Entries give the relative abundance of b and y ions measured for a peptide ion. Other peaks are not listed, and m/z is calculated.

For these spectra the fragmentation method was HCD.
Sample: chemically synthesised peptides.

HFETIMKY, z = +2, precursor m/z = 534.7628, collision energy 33
182.08;82.0 = y1, 285.13;100.0 = b2,
310.18;97.0 = y2, 414.18;29.0 = b3,
441.22;19.0 = y3, 515.22;80.0 = b4,
554.30;3.0 = y4, 628.31;99.0 = b5,
655.35;6.0 = y5, 759.35;87.0 = b6,
784.39;14.0 = y6, 887.44;13.0 = b7,
931.46;22.0 = y7

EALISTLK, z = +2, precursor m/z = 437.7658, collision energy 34
147.11;27.0 = y1, 201.09;16.0 = b2,
260.20;28.0 = y2, 314.17;3.0 = b3,
361.24;15.0 = y3, 448.28;100.0 = y4,
561.36;53.0 = y5, 674.44;21.0 = y6,
745.48;4.0 = y7

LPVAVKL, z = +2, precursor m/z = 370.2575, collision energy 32
132.10;22.0 = y1, 211.14;17.0 = b2,
260.20;81.0 = y2, 304.71;4.0 = b6++,
310.21;4.0 = b3, 313.72;100.0 = y6++,
359.27;20.0 = y3, 381.25;7.0 = b4,
430.30;60.0 = y4, 529.37;53.0 = y5,
608.41;3.0 = b6, 626.42;23.0 = y6